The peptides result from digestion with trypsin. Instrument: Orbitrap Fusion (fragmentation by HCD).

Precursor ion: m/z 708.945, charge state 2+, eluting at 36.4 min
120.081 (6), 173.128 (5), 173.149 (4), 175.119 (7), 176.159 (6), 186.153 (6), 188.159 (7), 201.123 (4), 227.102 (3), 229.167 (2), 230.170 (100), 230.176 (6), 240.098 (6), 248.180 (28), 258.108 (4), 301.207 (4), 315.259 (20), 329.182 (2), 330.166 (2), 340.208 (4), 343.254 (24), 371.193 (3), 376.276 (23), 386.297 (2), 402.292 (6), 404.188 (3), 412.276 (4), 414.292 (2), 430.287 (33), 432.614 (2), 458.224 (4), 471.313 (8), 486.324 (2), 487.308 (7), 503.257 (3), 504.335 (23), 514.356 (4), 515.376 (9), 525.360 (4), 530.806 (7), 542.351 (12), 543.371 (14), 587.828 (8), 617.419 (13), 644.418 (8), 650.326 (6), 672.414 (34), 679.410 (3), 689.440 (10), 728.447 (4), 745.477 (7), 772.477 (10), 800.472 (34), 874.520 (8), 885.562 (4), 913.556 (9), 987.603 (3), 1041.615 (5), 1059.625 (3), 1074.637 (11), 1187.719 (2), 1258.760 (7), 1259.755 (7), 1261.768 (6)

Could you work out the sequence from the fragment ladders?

For the precursor at m/z 708.945 in charge state 2+, the neutral mass is 1415.875 Da.

Take water plus a proton (19.018) as the start and read the y series from the C-terminus:
y1 376.276: +357.258 = K(+229.16)
y2 504.335: +128.059 = Q
y3 617.419: +113.084 = L/I
y4 745.477: +128.058 = Q
y5 874.520: +129.043 = E
y6 987.603: +113.083 = L/I
y7 1074.637: +87.034 = S
Gap from the last y ion to MH+: 342.25 = L/I with the terminal +229.16

b series, read from the N-terminus, beginning at a proton (1.007):
b1 343.254: +342.247 = L/I with the terminal +229.16
b2 430.287: +87.033 = S
b3 543.371: +113.084 = L/I
b4 672.414: +129.043 = E
b5 800.472: +128.058 = Q
b6 913.556: +113.084 = L/I
b7 1041.615: +128.059 = Q
Subtracting water and the last b ion from MH+: 357.26 = K(+229.16)

Peptide matched to the spectrum: (+229.16)-LSLEQIQK(+229.16), computed mass 1415.875 Da. The masses do not tell L from I, so that choice is not read from the ladders.

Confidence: 99%
Explained peaks: 173.128 int. SL-CO; 201.123 int. SL; 230.170 whole tag; 240.098 int. EQ-H2O; 258.108 int. EQ; 315.259 a1; 330.166 int. SLE; 343.254 b1; 371.193 int. LEQ; 376.276 y1; 402.292 a2; 412.276 b2-H2O; 430.287 b2; 458.224 int. SLEQ; 486.324 y2-H2O; 487.308 y2-NH3; 504.335 y2; 515.376 a3; 525.360 b3-H2O; 543.371 b3; 617.419 y3; 644.418 a4; 672.414 b4; 728.447 y4-NH3; 745.477 y4; 772.477 a5; 800.472 b5; 874.520 y5; 885.562 a6; 913.556 b6; 987.603 y6; 1041.615 b7; 1074.637 y7